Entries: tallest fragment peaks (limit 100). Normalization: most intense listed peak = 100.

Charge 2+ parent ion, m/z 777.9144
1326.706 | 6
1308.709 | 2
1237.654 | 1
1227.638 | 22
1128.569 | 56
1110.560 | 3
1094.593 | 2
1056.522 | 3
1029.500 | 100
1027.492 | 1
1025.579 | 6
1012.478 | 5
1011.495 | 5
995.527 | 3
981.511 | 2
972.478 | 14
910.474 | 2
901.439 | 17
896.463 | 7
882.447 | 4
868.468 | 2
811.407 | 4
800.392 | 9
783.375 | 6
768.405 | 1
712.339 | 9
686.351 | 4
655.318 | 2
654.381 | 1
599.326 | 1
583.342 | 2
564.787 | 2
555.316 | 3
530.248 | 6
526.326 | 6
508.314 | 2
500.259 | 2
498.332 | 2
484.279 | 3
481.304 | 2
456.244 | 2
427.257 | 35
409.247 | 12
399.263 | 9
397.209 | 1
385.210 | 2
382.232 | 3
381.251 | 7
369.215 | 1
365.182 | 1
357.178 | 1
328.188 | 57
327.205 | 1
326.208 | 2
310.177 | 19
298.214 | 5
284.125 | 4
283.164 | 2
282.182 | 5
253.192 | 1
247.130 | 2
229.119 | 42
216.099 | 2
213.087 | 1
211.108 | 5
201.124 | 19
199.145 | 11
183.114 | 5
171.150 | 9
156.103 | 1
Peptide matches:
* EVVVVGATNRPDALD (0.99)
Modified residues: none
Calculated monoisotopic mass: 1553.8049 Da
Mass error: +6.0 ppm
Matched intensity: 84%
Taxon: Homo sapiens
Measured neutral mass: 1553.814 Da
Order not shown by the fragments: E1-V2, P11-D12, L14-D15
Fragment matches: 247.130 [y2]; 530.248 [y5]; 686.351 [y6]; 800.392 [y7]; 901.439 [y8]; 972.478 [y9]; 1029.500 [y10]; 1128.569 [y11]; 564.787 [y11++]; 1227.638 [y12]; 1326.706 [y13]; 229.119 [b2]; 328.188 [b3]; 427.257 [b4]; 526.326 [b5]; 583.342 [b6]; 654.381 [b7]; 1025.579 [b10]; 1237.654 [b12]; 1011.495 [y10-H2O]; 1012.478 [y10-NH3]; 1110.560 [y11-H2O]; 211.108 [b2-H2O]; 310.177 [b3-H2O]; 409.247 [b4-H2O]; 508.314 [b5-H2O]; 201.124 [a2]; 399.263 [a4]; 498.332 [a5]; 171.150 [internal VV-CO]; 199.145 [internal VV]; 213.087 [internal PD]; 216.099 [internal TN]; 284.125 [internal PDA]; 298.214 [internal VVV]; 327.205 [internal VVGA]; 397.209 [internal PDAL]

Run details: Source species: Homo sapiens. The experiment used HCD for fragmentation.